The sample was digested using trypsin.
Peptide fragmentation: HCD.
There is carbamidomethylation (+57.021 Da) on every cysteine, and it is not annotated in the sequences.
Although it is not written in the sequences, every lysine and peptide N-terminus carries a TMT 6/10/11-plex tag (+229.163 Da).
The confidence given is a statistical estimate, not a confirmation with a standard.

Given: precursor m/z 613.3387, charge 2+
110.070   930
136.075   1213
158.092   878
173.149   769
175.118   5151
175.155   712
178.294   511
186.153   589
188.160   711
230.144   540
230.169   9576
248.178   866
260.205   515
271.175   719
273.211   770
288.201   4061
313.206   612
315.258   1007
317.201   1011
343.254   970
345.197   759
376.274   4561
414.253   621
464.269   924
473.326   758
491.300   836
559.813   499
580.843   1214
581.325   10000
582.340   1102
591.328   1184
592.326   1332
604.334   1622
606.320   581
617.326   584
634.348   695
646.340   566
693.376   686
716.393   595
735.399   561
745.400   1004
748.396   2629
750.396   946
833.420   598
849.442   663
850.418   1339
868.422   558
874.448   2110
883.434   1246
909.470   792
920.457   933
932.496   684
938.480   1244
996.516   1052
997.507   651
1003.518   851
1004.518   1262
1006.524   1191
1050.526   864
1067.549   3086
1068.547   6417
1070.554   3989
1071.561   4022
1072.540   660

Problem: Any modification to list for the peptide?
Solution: No, none to report.

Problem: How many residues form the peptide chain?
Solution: 9 residues long.

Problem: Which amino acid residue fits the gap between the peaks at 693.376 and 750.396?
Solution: The gap amounts to 57.020; the matching residue is glycine (G) at residue mass 57.021.

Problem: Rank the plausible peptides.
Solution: SFQTGTSIR (high)

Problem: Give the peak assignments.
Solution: y1 (175.118), y2 (288.201), y6 (634.348), y8 (909.470), b1 (317.201), b2 (464.269), b3 (592.326), b4 (693.376), b5 (750.396), b7 (938.480), y1-NH3 (158.092), y2-NH3 (271.175), y6-NH3 (617.326), b7-H2O (920.457), prec-H2O(2+) (604.334), intact tag (230.169)

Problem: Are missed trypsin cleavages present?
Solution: No, none.